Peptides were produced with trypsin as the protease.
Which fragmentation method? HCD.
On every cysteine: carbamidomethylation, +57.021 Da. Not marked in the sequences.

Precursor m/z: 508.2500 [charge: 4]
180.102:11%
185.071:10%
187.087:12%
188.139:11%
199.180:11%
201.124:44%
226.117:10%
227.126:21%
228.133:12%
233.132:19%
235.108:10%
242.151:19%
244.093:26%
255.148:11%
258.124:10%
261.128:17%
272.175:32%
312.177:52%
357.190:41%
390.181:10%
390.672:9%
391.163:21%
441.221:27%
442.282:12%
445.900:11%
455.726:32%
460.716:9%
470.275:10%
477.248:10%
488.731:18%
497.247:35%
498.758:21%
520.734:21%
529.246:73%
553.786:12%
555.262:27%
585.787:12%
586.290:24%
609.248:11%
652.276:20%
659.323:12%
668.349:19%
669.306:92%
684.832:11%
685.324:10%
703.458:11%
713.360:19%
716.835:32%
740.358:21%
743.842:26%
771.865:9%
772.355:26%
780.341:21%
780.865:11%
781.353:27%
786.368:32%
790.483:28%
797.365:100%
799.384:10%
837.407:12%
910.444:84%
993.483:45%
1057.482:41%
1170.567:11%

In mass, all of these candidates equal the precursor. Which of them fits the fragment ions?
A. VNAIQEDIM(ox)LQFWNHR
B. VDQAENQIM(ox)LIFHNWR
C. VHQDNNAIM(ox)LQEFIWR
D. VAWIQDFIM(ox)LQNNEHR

Final answer: D, VAWIQDFIM(ox)LQNNEHR. A count of matched b and y ions gives 1 for A, 0 for B, 1 for C and 18 for D.

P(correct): 0.90
Assigned peaks:
233.132	int IM(ox)-CO
242.151	int IQ
244.093	int QD
258.124	int AW
261.128	int IM(ox)
312.177	y2
357.190	b3
390.181	y6-H2O^2+
390.672	y6-NH3^2+
391.163	int QDF
441.221	y3
442.282	a4
455.726	y7^2+
470.275	b4
497.247	y8-CH4SO^2+
520.734	y8-NH3^2+
529.246	y8^2+
553.786	y9-CH4SO^2+
555.262	y4
585.787	y9^2+
652.276	y5-NH3
659.323	y10^2+
669.306	y5
684.832	y11-CH4SO^2+
713.360	b6
716.835	y11^2+
771.865	y12-H2O^2+
772.355	y12-NH3^2+
780.341	y6-NH3
780.865	y12^2+
797.365	y6
837.407	y13^2+
910.444	y7
993.483	y8-CH4SO
1057.482	y8
1170.567	y9